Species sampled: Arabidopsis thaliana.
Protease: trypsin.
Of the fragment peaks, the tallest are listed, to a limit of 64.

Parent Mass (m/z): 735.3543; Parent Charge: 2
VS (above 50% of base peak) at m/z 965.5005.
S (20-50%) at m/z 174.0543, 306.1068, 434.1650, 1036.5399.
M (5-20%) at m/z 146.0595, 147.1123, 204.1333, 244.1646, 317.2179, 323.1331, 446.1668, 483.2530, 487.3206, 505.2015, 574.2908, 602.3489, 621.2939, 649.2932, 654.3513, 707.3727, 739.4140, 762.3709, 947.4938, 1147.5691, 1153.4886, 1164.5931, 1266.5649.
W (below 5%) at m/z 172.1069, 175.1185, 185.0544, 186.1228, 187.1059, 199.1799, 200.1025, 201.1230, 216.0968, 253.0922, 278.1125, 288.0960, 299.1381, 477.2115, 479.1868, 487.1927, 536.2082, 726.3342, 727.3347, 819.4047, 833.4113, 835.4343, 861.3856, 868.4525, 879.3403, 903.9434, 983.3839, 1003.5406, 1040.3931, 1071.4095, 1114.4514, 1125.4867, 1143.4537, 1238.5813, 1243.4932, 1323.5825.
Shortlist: {"SW(+31.99)QAPEHDGLLGK": "probable"}
Formula: C64H96N18O22
Mass error: -0.4 ppm
Residues the ladder does not order: S1-W2
Peak identities: 147.1123 y1 | 172.1069 int QA-CO | 186.1228 y2-H2O | 187.1059 y2-NH3 | 200.1025 int QA | 204.1333 y2 | 253.0922 int HD | 278.1125 a2 | 288.0960 b2-H2O | 306.1068 b2 | 317.2179 y3 | 434.1650 b3 | 479.1868 int PEHD | 483.2530 y9++ | 487.1927 b4-H2O | 487.3206 y5 | 505.2015 b4 | 536.2082 int PEHDG | 574.2908 y11-NH3++ | 602.3489 y6 | 649.2932 int PEHDGL | 739.4140 y7 | 868.4525 y8 | 947.4938 y9-H2O | 965.5005 y9 | 983.3839 b8 | 1036.5399 y10 | 1040.3931 b9 | 1125.4867 a10 | 1147.5691 y11-NH3 | 1153.4886 b10 | 1164.5931 y11 | 1238.5813 a11 | 1266.5649 b11 | 1323.5825 b12